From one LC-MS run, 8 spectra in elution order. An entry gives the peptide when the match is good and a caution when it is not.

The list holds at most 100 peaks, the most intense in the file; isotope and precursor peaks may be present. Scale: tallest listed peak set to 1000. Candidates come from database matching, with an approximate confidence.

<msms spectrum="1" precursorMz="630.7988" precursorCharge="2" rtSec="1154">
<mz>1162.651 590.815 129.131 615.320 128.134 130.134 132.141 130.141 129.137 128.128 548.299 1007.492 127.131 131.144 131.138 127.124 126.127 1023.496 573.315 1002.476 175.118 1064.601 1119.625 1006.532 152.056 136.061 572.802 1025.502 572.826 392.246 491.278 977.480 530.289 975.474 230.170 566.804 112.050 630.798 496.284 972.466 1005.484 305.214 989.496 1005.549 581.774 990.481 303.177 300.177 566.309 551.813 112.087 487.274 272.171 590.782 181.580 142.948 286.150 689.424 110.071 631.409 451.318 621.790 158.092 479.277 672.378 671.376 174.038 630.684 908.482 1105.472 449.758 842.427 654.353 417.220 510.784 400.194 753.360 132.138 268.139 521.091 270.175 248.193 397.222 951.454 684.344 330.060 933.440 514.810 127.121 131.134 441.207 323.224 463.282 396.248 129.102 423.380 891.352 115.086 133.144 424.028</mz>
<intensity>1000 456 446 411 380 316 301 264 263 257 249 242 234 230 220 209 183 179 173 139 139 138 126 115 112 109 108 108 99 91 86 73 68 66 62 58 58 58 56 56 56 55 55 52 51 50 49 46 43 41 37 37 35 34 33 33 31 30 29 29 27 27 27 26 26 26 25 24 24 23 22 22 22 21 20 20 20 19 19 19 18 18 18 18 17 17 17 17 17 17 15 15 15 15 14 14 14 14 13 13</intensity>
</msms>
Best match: (+304.21)-SSS(+79.97)PTNQR
Est. probability: 0.98
Fragment ions:
| m/z | ion |
|---|---|
| 112.087 | immonium R-NH3 |
| 126.127 | reporter |
| 127.121 | reporter |
| 127.124 | reporter |
| 127.131 | reporter |
| 128.128 | reporter |
| 128.134 | reporter |
| 129.131 | reporter |
| 129.137 | reporter |
| 130.134 | reporter |
| 130.141 | reporter |
| 131.134 | reporter |
| 131.138 | reporter |
| 131.144 | reporter |
| 132.138 | reporter |
| 132.141 | reporter |
| 133.144 | reporter |
| 158.092 | y1-NH3 |
| 175.118 | y1 |
| 286.150 | y2-NH3 |
| 303.177 | y2 |
| 305.214 | cleaved tag |
| 392.246 | b1 |
| 400.194 | y3-NH3 |
| 417.220 | y3 |
| 479.277 | b2 |
| 548.299 | b3-H3PO4 |
| 615.320 | y5 |
| 621.790 | prec-H2O²⁺ |
| 630.798 | prec²⁺ |
| 684.344 | y6-H3PO4 |

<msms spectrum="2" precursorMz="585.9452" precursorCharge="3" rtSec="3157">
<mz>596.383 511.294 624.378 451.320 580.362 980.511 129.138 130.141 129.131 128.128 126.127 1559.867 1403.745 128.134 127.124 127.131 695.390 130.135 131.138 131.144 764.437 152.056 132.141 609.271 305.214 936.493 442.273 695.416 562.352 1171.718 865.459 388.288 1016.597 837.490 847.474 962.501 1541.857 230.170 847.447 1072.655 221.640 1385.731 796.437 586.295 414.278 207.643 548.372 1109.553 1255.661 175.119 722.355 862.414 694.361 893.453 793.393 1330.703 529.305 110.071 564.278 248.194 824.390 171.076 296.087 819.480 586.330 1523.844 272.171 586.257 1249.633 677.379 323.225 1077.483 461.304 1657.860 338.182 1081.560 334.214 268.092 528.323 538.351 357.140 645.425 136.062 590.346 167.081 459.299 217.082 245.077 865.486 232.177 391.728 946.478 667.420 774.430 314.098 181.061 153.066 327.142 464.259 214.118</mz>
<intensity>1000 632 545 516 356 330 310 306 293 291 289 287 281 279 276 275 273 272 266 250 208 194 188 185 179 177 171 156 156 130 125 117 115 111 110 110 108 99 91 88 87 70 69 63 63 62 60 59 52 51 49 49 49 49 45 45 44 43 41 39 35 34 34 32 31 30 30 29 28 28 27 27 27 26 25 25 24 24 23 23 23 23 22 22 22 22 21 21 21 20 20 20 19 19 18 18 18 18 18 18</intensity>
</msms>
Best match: (+304.21)-HS(+79.97)LAS(+79.97)TDEK(+304.21)
Est. probability: 0.95
Fragment ions:
| m/z | ion |
|---|---|
| 110.071 | immonium H |
| 126.127 | reporter |
| 127.124 | reporter |
| 127.131 | reporter |
| 128.128 | reporter |
| 128.134 | reporter |
| 129.131 | reporter |
| 129.138 | reporter |
| 130.135 | reporter |
| 130.141 | reporter |
| 131.138 | reporter |
| 131.144 | reporter |
| 132.141 | reporter |
| 217.082 | int TD |
| 221.640 | b1²⁺ |
| 245.077 | int DE |
| 305.214 | cleaved tag |
| 414.278 | a1 |
| 442.273 | b1 |
| 451.320 | y1 |
| 511.294 | b2-H3PO4 |
| 562.352 | y2-H2O |
| 580.362 | y2 |
| 609.271 | b2 |
| 624.378 | b3-H3PO4 |
| 677.379 | y3-H2O |
| 694.361 | a3 |
| 695.390 | y3 |
| 695.416 | b4-H3PO4 |
| 722.355 | b3 |
| 793.393 | b4 |
| 796.437 | y4 |
| 862.414 | b5-H3PO4 |
| 865.459 | y5-H3PO4 |
| 936.493 | y6-H3PO4 |

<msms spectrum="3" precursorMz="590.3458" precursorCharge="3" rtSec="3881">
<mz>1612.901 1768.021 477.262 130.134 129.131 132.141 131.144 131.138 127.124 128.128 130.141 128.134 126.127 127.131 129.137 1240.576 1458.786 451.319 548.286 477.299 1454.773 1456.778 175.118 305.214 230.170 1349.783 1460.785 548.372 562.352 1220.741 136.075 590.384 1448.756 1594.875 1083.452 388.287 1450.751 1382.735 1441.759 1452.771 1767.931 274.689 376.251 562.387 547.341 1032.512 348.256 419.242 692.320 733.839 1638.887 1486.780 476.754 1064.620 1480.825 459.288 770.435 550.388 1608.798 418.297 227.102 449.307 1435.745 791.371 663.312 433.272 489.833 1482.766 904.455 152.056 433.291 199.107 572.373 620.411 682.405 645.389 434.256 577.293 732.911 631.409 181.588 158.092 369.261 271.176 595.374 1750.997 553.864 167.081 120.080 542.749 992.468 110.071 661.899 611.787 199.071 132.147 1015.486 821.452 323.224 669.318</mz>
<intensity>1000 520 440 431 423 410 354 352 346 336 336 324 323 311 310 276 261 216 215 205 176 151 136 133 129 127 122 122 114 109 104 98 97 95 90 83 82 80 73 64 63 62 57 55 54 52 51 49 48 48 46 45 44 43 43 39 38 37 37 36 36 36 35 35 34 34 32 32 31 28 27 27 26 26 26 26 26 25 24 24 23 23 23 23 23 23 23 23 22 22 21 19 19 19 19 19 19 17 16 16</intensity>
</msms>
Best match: (+304.21)-K(+304.21)QLQDEMLR
Est. probability: 0.90
Fragment ions:
| m/z | ion |
|---|---|
| 126.127 | reporter |
| 127.124 | reporter |
| 127.131 | reporter |
| 128.128 | reporter |
| 128.134 | reporter |
| 129.131 | reporter |
| 129.137 | reporter |
| 130.134 | reporter |
| 130.141 | reporter |
| 131.138 | reporter |
| 131.144 | reporter |
| 132.141 | reporter |
| 132.147 | reporter |
| 158.092 | y1-NH3 |
| 175.118 | y1 |
| 271.176 | y2-NH3 |
| 305.214 | cleaved tag |
| 369.261 | b1²⁺ |
| 419.242 | y3 |
| 433.291 | b2²⁺ |
| 489.833 | b3²⁺ |
| 548.286 | y4 |
| 553.864 | b4²⁺ |
| 663.312 | y5 |
| 791.371 | y6 |
| 904.455 | y7 |
| 1015.486 | y8-NH3 |
| 1032.512 | y8 |

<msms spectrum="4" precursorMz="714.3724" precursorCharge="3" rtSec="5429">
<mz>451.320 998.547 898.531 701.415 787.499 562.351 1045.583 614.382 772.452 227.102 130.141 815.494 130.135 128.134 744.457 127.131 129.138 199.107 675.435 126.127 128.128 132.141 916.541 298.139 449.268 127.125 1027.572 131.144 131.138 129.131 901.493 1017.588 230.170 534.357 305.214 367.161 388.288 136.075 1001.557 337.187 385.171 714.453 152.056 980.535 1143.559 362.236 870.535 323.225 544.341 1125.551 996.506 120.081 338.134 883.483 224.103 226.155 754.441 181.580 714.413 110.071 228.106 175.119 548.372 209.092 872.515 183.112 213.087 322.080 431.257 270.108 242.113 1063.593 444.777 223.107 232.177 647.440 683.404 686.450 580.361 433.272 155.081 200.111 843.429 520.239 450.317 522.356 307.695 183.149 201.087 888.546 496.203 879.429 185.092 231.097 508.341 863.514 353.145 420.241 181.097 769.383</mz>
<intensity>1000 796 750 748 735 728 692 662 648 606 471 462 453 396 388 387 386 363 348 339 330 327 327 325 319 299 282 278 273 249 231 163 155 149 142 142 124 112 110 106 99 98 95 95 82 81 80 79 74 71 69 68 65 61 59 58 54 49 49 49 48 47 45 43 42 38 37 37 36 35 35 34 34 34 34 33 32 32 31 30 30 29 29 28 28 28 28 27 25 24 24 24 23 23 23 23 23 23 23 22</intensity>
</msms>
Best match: (+304.21)-GSILS(+79.97)ATEPEASYK(+304.21)
Est. probability: 0.99
Fragment ions:
| m/z | ion |
|---|---|
| 126.127 | reporter |
| 127.125 | reporter |
| 127.131 | reporter |
| 128.128 | reporter |
| 128.134 | reporter |
| 129.131 | reporter |
| 129.138 | reporter |
| 130.135 | reporter |
| 130.141 | reporter |
| 131.138 | reporter |
| 131.144 | reporter |
| 132.141 | reporter |
| 136.075 | immonium Y |
| 199.107 | int EP-CO |
| 200.111 | int EP-CO M+1 |
| 201.087 | int EA |
| 209.092 | int EP-H2O |
| 213.087 | int TE-H2O |
| 227.102 | int EP |
| 228.106 | int EP M+1 |
| 231.097 | int TE |
| 298.139 | int PEA |
| 305.214 | cleaved tag |
| 307.695 | y2²⁺ |
| 362.236 | b1 |
| 385.171 | int PEAS |
| 431.257 | b2-H2O |
| 449.268 | b2 |
| 451.320 | y1 |
| 534.357 | a3 |
| 544.341 | b3-H2O |
| 562.351 | b3 |
| 614.382 | y2 |
| 647.440 | a4 |
| 675.435 | b4 |
| 683.404 | y3-H2O |
| 701.415 | y3 |
| 744.457 | b5-H3PO4 |
| 754.441 | y4-H2O |
| 772.452 | y4 |
| 815.494 | b6-H3PO4 |
| 883.483 | y5-H2O |
| 901.493 | y5 |
| 916.541 | b7-H3PO4 |
| 980.535 | y6-H2O |
| 996.506 | b7-H2O |
| 998.547 | y6 |
| 1045.583 | b8-H3PO4 |
| 1125.551 | b8-H2O |
| 1143.559 | b8 |

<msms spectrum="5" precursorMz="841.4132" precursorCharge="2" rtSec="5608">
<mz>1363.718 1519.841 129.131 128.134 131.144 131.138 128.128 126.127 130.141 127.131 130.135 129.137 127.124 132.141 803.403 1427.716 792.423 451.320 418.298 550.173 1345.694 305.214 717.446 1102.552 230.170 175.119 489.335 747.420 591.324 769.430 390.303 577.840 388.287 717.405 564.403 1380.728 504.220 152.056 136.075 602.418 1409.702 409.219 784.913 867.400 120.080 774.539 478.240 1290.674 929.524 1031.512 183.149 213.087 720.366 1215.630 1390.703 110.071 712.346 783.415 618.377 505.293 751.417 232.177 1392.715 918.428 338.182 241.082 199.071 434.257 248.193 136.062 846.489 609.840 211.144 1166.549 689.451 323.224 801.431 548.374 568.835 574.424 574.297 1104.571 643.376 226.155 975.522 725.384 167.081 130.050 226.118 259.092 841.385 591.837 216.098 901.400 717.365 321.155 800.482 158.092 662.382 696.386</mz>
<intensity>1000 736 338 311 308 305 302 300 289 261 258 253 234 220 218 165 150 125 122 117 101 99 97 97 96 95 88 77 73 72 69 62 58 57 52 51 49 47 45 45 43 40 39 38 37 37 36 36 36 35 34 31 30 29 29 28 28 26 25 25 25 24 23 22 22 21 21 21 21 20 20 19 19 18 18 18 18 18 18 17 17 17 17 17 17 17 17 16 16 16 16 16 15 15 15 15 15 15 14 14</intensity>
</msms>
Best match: (+304.21)-LALDM(+15.99)EIS(+79.97)AYR
Est. probability: 0.99
Fragment ions:
| m/z | ion |
|---|---|
| 126.127 | reporter |
| 127.124 | reporter |
| 127.131 | reporter |
| 128.128 | reporter |
| 128.134 | reporter |
| 129.131 | reporter |
| 129.137 | reporter |
| 130.135 | reporter |
| 130.141 | reporter |
| 131.138 | reporter |
| 131.144 | reporter |
| 132.141 | reporter |
| 136.075 | immonium Y |
| 158.092 | y1-NH3 |
| 175.119 | y1 |
| 305.214 | cleaved tag |
| 321.155 | y2-NH3 |
| 338.182 | y2 |
| 390.303 | a1 |
| 409.219 | y3 |
| 418.298 | b1 |
| 478.240 | y4-H3PO4 |
| 489.335 | b2 |
| 574.424 | a3 |
| 591.324 | y5-H3PO4 |
| 602.418 | b3 |
| 689.451 | a4 |
| 717.446 | b4 |
| 720.366 | y6-H3PO4 |
| 792.423 | prec-H3PO4²⁺ |
| 800.482 | b5-CH4SO |
| 867.400 | y7-H3PO4 |
| 929.524 | b6-CH4SO |
| 1166.549 | y10-H3PO4 |

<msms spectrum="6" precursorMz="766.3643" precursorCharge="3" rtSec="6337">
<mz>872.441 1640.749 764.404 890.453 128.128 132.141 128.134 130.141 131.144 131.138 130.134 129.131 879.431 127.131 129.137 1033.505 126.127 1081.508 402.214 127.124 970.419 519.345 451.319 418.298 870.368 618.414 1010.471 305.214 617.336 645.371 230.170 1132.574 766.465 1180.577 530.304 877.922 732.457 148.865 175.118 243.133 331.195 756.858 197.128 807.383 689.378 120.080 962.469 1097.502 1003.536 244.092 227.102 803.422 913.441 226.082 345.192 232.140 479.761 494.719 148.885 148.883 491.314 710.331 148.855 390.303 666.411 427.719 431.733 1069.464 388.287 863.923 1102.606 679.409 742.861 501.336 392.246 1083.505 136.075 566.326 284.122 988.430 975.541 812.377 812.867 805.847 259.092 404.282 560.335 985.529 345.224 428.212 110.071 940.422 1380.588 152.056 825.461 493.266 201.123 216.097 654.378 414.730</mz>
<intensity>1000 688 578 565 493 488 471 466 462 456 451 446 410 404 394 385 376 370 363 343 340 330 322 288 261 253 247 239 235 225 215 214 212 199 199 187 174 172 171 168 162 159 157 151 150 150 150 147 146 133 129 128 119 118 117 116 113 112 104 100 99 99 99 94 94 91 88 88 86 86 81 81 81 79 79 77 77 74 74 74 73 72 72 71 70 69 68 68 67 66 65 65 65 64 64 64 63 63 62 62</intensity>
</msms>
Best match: (+304.21)-SVS(+79.97)ENSLVAM(+15.99)DFSGQIGR
Est. probability: 0.99
Fragment ions:
| m/z | ion |
|---|---|
| 120.080 | immonium F |
| 126.127 | reporter |
| 127.124 | reporter |
| 127.131 | reporter |
| 128.128 | reporter |
| 128.134 | reporter |
| 129.131 | reporter |
| 129.137 | reporter |
| 130.134 | reporter |
| 130.141 | reporter |
| 131.138 | reporter |
| 131.144 | reporter |
| 132.141 | reporter |
| 175.118 | y1 |
| 232.140 | y2 |
| 305.214 | cleaved tag |
| 345.224 | y3 |
| 392.246 | b1 |
| 491.314 | b2 |
| 530.304 | y5 |
| 560.335 | b3-H3PO4 |
| 617.336 | y6 |
| 689.378 | b4-H3PO4 |
| 764.404 | y7 |
| 803.422 | b5-H3PO4 |
| 879.431 | y8 |
| 890.453 | b6-H3PO4 |
| 962.469 | y9-CH4SO |
| 970.419 | b6-H2O |
| 988.430 | b6 |
| 1003.536 | b7-H3PO4 |
| 1033.505 | y10-CH4SO |
| 1083.505 | b7-H2O |
| 1097.502 | y10 |
| 1102.606 | b8-H3PO4 |
| 1132.574 | y11-CH4SO |

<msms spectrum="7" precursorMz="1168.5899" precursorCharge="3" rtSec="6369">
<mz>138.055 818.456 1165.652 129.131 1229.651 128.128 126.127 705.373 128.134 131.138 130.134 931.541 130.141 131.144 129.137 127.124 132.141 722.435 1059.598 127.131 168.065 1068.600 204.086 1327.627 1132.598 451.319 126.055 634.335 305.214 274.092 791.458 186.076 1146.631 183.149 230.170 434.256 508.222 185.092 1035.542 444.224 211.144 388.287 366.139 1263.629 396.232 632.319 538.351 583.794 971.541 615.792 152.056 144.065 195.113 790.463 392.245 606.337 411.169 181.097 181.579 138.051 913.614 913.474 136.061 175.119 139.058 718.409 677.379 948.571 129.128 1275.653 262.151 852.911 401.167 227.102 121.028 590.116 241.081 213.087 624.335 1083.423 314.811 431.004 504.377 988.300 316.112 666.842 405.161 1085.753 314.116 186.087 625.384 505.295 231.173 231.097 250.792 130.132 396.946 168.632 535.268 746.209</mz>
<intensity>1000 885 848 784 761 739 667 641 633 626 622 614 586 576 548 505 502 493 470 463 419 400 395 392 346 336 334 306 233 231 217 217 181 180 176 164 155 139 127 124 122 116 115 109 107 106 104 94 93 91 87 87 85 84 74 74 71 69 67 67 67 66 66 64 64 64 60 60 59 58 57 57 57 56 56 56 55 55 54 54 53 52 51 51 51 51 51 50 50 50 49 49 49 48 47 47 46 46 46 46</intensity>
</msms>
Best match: (+304.21)-EAEALLQSM(+15.99)GLTTDSPIVPPPM(+15.99)S(+79.97)PSSK(+304.21)
Est. probability: 0.99
Fragment ions:
| m/z | ion |
|---|---|
| 126.127 | reporter |
| 127.124 | reporter |
| 127.131 | reporter |
| 128.128 | reporter |
| 128.134 | reporter |
| 129.128 | reporter |
| 129.131 | reporter |
| 129.137 | reporter |
| 130.132 | reporter |
| 130.134 | reporter |
| 130.141 | reporter |
| 131.138 | reporter |
| 131.144 | reporter |
| 132.141 | reporter |
| 183.149 | int PI-CO |
| 185.092 | int SP |
| 195.113 | int PP |
| 211.144 | int PI |
| 305.214 | cleaved tag |
| 396.232 | y5-H3PO4²⁺ |
| 401.167 | int TDSP |
| 405.161 | int TTDS |
| 434.256 | b1 |
| 451.319 | y1 |
| 505.295 | b2 |
| 538.351 | y2 |
| 583.794 | y8-CH4SO²⁺ |
| 606.337 | a3 |
| 615.792 | y8²⁺ |
| 625.384 | y3 |
| 634.335 | b3 |
| 677.379 | a4 |
| 705.373 | b4 |
| 722.435 | y4 |
| 790.463 | a5 |
| 791.458 | y5-H3PO4 |
| 818.456 | b5 |
| 931.541 | b6 |
| 1035.542 | y7-H3PO4 |
| 1059.598 | b7 |
| 1132.598 | y8-H3PO4 |
| 1146.631 | b8 |
| 1229.651 | y9-H3PO4 |
| 1263.629 | y9-CH4SO |
| 1275.653 | b9-H2O |
| 1327.627 | y9 |

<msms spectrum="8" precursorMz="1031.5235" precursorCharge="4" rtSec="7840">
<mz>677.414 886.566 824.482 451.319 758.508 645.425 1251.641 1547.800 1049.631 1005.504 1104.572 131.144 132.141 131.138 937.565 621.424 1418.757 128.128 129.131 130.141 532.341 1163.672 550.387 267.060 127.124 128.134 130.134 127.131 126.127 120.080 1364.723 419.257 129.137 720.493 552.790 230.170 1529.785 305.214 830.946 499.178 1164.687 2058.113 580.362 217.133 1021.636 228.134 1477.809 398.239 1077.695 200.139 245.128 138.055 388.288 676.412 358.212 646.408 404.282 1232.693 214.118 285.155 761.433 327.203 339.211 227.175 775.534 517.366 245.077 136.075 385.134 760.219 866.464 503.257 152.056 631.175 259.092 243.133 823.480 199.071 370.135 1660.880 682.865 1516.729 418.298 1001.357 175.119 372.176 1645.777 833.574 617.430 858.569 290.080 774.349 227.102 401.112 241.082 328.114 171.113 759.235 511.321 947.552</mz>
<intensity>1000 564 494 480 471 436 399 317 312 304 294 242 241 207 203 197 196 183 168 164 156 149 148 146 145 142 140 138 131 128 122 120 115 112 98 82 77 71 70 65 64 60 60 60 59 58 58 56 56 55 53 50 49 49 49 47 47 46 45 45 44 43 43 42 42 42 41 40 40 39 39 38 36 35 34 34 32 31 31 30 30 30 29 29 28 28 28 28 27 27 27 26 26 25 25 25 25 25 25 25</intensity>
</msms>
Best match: (+304.21)-VLEDEDVFLLEEC(+57.02)ELGTPTS(+79.97)PGSGSPFLVAVK(+304.21)
Est. probability: 0.50
Close rivals: (+304.21)-VLEDEDVFLLEEC(+57.02)ELGT(+79.97)PTSPGSGSPFLVAVK(+304.21) [0.30]; (+304.21)-VLEDEDVFLLEEC(+57.02)ELGTPTSPGSGS(+79.97)PFLVAVK(+304.21) [0.10]; (+304.21)-VLEDEDVFLLEEC(+57.02)ELGTPT(+79.97)SPGSGSPFLVAVK(+304.21) [0.05]
Localization is not certain.
Fragment ions (best match):
| m/z | ion |
|---|---|
| 120.080 | immonium F |
| 126.127 | reporter |
| 127.124 | reporter |
| 127.131 | reporter |
| 128.128 | reporter |
| 128.134 | reporter |
| 129.131 | reporter |
| 129.137 | reporter |
| 130.134 | reporter |
| 130.141 | reporter |
| 131.138 | reporter |
| 131.144 | reporter |
| 132.141 | reporter |
| 305.214 | cleaved tag |
| 358.212 | int PFL |
| 372.176 | int LEE |
| 404.282 | b1 |
| 451.319 | y1 |
| 517.366 | b2 |
| 550.387 | y2 |
| 621.424 | y3 |
| 646.408 | b3 |
| 720.493 | y4 |
| 761.433 | b4 |
| 833.574 | y5 |
| 1005.504 | b6 |
| 1077.695 | y7 |
| 1104.572 | b7 |
| 1251.641 | b8 |
| 1364.723 | b9 |
| 1477.809 | b10 |

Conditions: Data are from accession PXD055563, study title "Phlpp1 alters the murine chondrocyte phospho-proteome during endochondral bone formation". The sample comes from Mus musculus. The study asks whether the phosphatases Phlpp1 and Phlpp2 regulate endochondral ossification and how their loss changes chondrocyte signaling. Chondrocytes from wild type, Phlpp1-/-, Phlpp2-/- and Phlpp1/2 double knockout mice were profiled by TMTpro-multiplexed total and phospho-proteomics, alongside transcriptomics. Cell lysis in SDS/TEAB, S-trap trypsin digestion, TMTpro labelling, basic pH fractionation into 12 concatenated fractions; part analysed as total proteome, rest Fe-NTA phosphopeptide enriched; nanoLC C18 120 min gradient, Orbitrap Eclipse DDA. Sample conditions: material: chondrocytes; extract: phosphopeptide enriched (Fe-NTA); fraction: 08. Protease used: trypsin.